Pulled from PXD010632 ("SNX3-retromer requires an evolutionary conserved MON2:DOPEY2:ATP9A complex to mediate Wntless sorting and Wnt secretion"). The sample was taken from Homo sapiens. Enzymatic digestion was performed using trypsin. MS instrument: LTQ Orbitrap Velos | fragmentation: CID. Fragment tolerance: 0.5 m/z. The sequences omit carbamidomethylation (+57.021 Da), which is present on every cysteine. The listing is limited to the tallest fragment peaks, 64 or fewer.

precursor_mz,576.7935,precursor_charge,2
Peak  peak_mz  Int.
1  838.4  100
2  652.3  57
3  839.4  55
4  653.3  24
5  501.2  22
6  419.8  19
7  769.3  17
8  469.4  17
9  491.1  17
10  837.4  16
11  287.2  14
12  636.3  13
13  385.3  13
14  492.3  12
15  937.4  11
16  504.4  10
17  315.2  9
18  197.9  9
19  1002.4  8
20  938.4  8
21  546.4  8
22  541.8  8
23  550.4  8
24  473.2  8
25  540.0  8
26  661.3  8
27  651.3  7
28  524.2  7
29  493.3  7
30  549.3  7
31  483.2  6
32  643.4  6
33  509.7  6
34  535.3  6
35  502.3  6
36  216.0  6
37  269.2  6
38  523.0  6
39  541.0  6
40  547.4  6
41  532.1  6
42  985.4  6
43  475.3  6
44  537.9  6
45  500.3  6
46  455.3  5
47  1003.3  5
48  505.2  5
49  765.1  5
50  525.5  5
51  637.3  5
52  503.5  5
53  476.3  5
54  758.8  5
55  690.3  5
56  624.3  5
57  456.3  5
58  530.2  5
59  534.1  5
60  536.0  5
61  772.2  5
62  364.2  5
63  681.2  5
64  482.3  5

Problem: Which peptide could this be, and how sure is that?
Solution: GSAVWCQNVK(+4)
Posterior probability: 0.99

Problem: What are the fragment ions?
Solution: 197.9 = b3-H2O | 216.0 = b3 | 287.2 = a4 | 315.2 = b4 | 364.2 = y3 | 419.8 = y6++ | 469.4 = y7++ | 473.2 = a5 | 475.3 = y4-NH3 | 483.2 = b5-H2O | 492.3 = y4 | 501.2 = b5 | 502.3 = b5 M+1 | 652.3 = y5 | 653.3 = y5 M+1 | 661.3 = b6 | 772.2 = b7-NH3 | 838.4 = y6 | 839.4 = y6 M+1 | 937.4 = y7 | 938.4 = y7 M+1 | 985.4 = b9-NH3 | 1002.4 = b9 | 1003.3 = b9 M+1

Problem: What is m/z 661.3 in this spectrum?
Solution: Peak at m/z 661.3, assigned b6: the first 6 residues (GSAVWC), charge 1+.

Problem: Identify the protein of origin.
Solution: Prosaposin (PSAP, P07602), residues 28 to 37.